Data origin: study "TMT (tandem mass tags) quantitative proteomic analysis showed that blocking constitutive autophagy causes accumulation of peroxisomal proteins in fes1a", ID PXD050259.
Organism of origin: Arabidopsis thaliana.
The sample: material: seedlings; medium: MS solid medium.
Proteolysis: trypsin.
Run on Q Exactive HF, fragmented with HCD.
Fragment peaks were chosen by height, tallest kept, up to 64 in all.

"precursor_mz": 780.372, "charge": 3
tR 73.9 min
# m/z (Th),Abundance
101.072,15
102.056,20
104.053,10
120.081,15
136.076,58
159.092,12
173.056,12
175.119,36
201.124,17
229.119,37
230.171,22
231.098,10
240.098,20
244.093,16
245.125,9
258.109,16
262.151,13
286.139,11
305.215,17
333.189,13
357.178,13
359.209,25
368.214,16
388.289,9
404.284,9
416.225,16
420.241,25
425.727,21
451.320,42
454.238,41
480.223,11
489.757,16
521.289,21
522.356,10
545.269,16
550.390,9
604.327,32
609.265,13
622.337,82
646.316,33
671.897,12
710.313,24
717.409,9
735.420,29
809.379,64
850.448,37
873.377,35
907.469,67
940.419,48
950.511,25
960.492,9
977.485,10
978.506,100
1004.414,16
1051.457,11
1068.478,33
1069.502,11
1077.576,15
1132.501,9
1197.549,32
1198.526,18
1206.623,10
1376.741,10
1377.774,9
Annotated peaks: {"y(1)": 175.119, "y(2)": 262.151, "y(3)": 333.189, "y(4)": 480.223, "y(5)": 609.265, "y(6)": 710.313, "y(7)": 873.377, "b(1)": 420.241, "b(2)": 521.289, "b(3)": 622.337, "b(4)": 735.420, "y(2)-NH3": 245.125, "y(4)-CH4SO": 416.225, "y(5)-CH4SO": 545.269, "y(6)-CH4SO": 646.316, "y(7)-CH4SO": 809.379, "b(3)-H2O": 604.327, "b(4)-H2O": 717.409, "int GVE": 286.139, "int VEQ": 357.178, "Q immonium": 101.072, "E immonium": 102.056, "M immonium": 104.053, "Y immonium": 136.076, "intact tag": 305.215}
Peptide call: [TMTpro]-DTTLNGGVEQM[Oxidation]YTEM[Oxidation]ASR
Confidence in the match: high, 90%
Molecular formula: C89[13C]7H156N24[15N]2O37S2 | Calculated monoisotopic mass: 2338.0742 Da | Matched intensity: 42% | Bond coverage: 11 of 17 | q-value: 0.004